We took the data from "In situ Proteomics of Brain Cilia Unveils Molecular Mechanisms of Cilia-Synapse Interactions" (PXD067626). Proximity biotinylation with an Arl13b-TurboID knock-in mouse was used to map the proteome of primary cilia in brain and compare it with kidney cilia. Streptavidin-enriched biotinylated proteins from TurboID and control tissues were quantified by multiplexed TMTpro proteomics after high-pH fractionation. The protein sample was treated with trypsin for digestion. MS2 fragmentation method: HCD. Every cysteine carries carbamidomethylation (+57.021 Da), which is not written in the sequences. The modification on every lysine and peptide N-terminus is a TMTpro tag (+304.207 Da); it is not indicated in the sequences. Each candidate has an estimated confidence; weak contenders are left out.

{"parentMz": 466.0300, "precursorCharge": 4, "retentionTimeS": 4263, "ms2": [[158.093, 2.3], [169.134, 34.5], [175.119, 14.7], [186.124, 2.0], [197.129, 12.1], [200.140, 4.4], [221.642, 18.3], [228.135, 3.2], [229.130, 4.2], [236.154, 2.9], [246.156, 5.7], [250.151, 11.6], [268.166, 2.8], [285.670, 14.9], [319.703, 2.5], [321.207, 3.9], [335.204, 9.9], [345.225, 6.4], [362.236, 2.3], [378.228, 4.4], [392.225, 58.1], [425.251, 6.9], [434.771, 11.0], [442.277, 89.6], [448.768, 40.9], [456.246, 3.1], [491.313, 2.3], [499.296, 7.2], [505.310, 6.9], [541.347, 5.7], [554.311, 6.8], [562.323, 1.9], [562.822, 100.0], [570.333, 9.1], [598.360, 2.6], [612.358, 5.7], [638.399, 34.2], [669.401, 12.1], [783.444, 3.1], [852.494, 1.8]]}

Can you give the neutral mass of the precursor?
It comes to 1860.091 Da, via (m/z − 1.00728) × 4.

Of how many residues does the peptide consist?
The peptide has 15 residues.

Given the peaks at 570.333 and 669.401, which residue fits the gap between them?
Gap 99.068: valine (V), residue mass 99.068.

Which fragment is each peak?
175.119 [y1] | 246.156 [y2] | 345.225 [y3] | 442.277 [y4] | 221.642 [y4^2] | 541.347 [y5] | 638.399 [y6] | 319.703 [y6^2] | 852.494 [y8] | 362.236 [b1] | 499.296 [b2] | 250.151 [b2^2] | 570.333 [b3] | 285.670 [b3^2] | 669.401 [b4] | 335.204 [b4^2] | 783.444 [b5] | 392.225 [b5^2] | 448.768 [b6^2] | 505.310 [b7^2] | 562.822 [b8^2] | 612.358 [b9^2] | 158.093 [y1-NH3] | 229.130 [y2-NH3] | 425.251 [y4-NH3] | 554.311 [b8-NH3^2] | 169.134 [int VP-CO] | 197.129 [int VP] | 200.140 [int NL-CO] | 228.135 [int NL] | 268.166 [int PVA] | 456.246 [int NLLD]

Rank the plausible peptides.
GHAVNLLDVPVPVAR
Chance of being right: 0.99

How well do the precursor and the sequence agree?
The deviation from the calculated m/z of 466.0299 is +0.2 ppm.